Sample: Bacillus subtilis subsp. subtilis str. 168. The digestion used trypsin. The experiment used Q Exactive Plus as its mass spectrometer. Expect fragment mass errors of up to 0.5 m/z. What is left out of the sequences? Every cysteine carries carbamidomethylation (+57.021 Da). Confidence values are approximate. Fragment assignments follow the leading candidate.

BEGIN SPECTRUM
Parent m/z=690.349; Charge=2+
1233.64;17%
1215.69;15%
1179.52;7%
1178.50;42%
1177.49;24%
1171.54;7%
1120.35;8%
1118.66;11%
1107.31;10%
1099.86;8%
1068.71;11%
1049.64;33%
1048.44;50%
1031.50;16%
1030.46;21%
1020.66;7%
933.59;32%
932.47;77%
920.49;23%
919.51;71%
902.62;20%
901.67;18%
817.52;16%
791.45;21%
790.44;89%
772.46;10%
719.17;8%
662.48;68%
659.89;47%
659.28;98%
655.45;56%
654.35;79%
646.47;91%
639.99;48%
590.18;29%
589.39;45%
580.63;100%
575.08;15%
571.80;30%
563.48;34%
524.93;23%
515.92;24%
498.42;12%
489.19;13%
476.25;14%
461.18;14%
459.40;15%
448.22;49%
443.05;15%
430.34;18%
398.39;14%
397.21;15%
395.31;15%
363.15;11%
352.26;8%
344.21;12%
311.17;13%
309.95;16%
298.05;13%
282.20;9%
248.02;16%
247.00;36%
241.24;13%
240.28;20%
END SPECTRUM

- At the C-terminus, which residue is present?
  It is lysine (K).

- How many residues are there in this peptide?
  12 residues long.

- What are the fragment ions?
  {"y4": 448.22, "y5 +D": 563.48, "y6 +V": 662.48, "y7 +K": 790.44, "y8 +E": 919.51, "y9 +E": 1048.44, "y9(2+)": 524.93, "y10 +E": 1177.49, "y10(2+)": 589.39, "y11(2+) +T": 639.99, "b4": 461.18, "b7 +EKV": 817.52, "b8 +D": 932.47, "b10 +ST": 1120.35, "b11 +L": 1233.64, "y3-17": 344.21, "y4-18": 430.34, "y7-18": 772.46, "y9-18": 1030.46, "b4-18": 443.05, "b11-18": 1215.69, "y7 isotope": 791.45, "y8 isotope": 920.49, "b8 isotope": 933.59, "y9-18 isotope": 1031.50, "y9 isotope": 1049.64}

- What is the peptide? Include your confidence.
  * TTEEEKVDSTLK (0.99)

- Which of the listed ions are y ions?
  y4, y5, y6, y7, y8, y9, y10 and y11.

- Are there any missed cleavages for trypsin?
  The chain stayed uncut after K6, which makes 1.

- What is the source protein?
  Replication initiation factor RepA (repA, Q84BM6), residues 264 to 275.